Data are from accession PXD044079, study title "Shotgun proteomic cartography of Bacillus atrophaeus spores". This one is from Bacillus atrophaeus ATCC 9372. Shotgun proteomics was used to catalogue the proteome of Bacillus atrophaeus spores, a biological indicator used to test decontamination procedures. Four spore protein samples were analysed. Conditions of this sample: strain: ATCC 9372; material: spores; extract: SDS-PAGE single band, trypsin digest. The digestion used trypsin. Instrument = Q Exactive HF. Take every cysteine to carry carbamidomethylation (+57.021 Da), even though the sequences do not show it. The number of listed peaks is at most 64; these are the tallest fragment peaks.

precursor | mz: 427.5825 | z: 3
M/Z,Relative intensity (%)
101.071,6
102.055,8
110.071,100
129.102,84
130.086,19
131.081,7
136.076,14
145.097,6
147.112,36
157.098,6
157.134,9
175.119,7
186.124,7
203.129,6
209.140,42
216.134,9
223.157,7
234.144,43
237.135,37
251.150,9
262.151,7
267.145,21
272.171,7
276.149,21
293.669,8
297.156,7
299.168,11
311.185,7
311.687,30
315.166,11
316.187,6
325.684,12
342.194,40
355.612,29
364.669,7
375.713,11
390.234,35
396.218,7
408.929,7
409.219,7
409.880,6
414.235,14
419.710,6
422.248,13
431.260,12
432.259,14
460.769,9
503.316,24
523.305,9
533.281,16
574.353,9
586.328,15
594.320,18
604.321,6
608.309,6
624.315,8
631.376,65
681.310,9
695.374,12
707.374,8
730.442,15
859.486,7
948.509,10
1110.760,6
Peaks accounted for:
- Imm-E, 102.055
- Imm-H, 110.071
- y1-H2O, 129.102
- y1-NH3, 130.086
- y1, 147.112
- internal VG, 157.098
- internal GK, 186.124
- a2, 209.140
- y2-H2O, 216.134
- y2, 234.144
- b2, 237.135
- b5-H2O++, 267.145
- b5++, 276.149
- internal GKE-H2O, 297.156
- internal GALG, 299.168
- internal GKE, 315.166
- y7++, 316.187
- b6++, 325.684
- y4, 390.234
- internal VGKE, 414.235
- b4, 422.248
- y5, 503.316
- b5-H2O, 533.281
- y6, 574.353
- y7, 631.376
- b7, 707.374
- y8, 730.442
- y9, 859.486
- b10, 948.509
Peptide matches:
1) HVGKEVGALGVSK [99%]
Mods: none
Elemental formula: C56H97N17O17
Error: +0.7 ppm
Bonds covered: 10 of 12
Protein: Choline dehydrogenase (BATR1942_13340, A0ABM5M0C2)
Position in protein: 31-43
Organism: Bacillus atrophaeus
Order not fixed by the main ion series: H1-V2, G3-K4